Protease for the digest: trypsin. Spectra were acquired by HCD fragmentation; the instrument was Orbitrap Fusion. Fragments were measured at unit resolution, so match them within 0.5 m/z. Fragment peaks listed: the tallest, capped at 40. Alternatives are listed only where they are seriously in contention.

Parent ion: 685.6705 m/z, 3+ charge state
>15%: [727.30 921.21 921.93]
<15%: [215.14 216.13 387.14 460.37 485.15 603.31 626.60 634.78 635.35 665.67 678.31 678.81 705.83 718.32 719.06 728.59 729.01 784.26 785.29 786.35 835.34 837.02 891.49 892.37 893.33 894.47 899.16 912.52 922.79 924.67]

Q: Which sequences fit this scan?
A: TLGDTDPSPTERPVESPTR (99%)

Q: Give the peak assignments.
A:
mz,ion
215.14,b2
460.37,y4
634.78,y11 2+
727.30,y13 2+
785.29,y7
786.35,y7 isotope
835.34,y15 2+
921.21,y17 2+

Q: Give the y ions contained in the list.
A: y4, y7, y11, y13, y15 and y17.

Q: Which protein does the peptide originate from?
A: Partial AB-hydrolase lipase domain-containing protein (At1g73920, A0A654ENQ6), residues 266 to 284; the same sequence is also encoded elsewhere (other genes: 3).

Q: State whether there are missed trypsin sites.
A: Missed sites: 0.